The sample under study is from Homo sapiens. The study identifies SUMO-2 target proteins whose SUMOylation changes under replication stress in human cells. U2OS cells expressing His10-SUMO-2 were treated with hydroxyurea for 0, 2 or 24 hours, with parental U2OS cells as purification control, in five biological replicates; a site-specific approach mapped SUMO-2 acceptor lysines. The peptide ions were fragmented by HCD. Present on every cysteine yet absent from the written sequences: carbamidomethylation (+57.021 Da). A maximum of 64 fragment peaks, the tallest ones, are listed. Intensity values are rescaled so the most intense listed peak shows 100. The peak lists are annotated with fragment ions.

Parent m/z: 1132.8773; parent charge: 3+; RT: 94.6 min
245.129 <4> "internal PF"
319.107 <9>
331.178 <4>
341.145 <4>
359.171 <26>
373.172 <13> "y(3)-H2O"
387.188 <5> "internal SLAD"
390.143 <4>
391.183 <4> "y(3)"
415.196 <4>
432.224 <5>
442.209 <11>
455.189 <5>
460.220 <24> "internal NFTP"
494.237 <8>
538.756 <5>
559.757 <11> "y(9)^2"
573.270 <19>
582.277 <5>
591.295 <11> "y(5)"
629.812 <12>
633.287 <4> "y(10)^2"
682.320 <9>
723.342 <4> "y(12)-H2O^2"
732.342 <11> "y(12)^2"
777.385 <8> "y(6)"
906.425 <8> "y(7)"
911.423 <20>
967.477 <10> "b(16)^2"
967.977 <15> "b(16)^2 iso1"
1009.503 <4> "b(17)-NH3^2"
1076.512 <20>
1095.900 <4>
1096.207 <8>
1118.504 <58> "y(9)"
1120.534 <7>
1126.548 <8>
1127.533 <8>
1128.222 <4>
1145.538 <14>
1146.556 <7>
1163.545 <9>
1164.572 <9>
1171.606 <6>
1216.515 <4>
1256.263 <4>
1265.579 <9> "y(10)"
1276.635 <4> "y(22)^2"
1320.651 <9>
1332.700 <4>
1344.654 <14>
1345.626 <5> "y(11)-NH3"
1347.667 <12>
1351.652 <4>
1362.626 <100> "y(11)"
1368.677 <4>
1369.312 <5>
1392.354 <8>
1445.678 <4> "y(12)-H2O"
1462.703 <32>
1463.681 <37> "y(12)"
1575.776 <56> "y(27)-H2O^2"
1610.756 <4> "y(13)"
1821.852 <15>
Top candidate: [Acetyl]-WHKHDVEKSLADLANFTPFPDEWTVEDK
Confidence: probable
Also possible: none in contention
Formula: C156H222N38O48
Monoisotopic mass: 3395.6099 Da
Mass error: +0.1 ppm
Explained intensity: 53%
Backbone bonds with an ion: 10 of 27
From protein: REST corepressor 2 (RCOR2, Q8IZ40)
Residues: 113-140
Taxon: Homo sapiens
Observed mass: 3395.610 Da